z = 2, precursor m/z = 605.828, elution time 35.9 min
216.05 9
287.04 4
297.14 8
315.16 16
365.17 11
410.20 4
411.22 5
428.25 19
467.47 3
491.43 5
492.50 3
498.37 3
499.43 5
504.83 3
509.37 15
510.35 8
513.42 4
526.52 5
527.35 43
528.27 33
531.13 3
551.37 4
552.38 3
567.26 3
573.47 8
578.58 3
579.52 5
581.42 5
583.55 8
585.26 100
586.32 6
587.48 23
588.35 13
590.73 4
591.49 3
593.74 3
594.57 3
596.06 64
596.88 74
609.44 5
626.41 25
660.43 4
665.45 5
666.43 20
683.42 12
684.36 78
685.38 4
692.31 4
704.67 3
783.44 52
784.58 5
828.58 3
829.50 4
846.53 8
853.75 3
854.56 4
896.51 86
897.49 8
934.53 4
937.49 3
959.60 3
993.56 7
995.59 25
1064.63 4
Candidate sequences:
1. NTVLVVGYM(+15.99)AK | secure
Molecular formula: C54H91N13O16S
Monoisotopic mass: 1209.6427 Da
Explained intensity: 76%
Bonds covered: 9 of 10
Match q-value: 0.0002
Observed mass: 1209.641 Da
Peak annotations:
- 216.05: b2
- 297.14: b3-H2O
- 315.16: b3
- 365.17: y3
- 410.20: b4-H2O
- 411.22: b4-NH3
- 428.25: b4
- 498.37: y9++
- 509.37: b5-H2O
- 527.35: b5
- 528.27: y4
- 567.26: y5-H2O
- 585.26: y5
- 586.32: y5 iso1
- 596.88: p-H2O++
- 609.44: b6-NH3
- 626.41: b6
- 665.45: b7-H2O
- 666.43: b7-NH3
- 683.42: b7
- 684.36: y6
- 685.38: y6 iso1
- 783.44: y7
- 784.58: y7 iso1
- 829.50: b8-NH3
- 846.53: b8
- 896.51: y8
- 897.49: y8 iso1
- 993.56: b9
- 995.59: y9
- 1064.63: b10

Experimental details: The sample: run type: fraction series; organism: Methanosaeta and Candidatus Velamenicoccus archaeovorus (enrichment culture); material: cells; medium: methanogenic medium with limonene as carbon source; extract: 10 000 S pellet (10kS cells); fraction: gel slice 01. The digesting enzyme was trypsin. Fragment spectra were generated by CID and measured on LTQ Orbitrap Velos. Expect fragment mass errors of up to 0.5 m/z.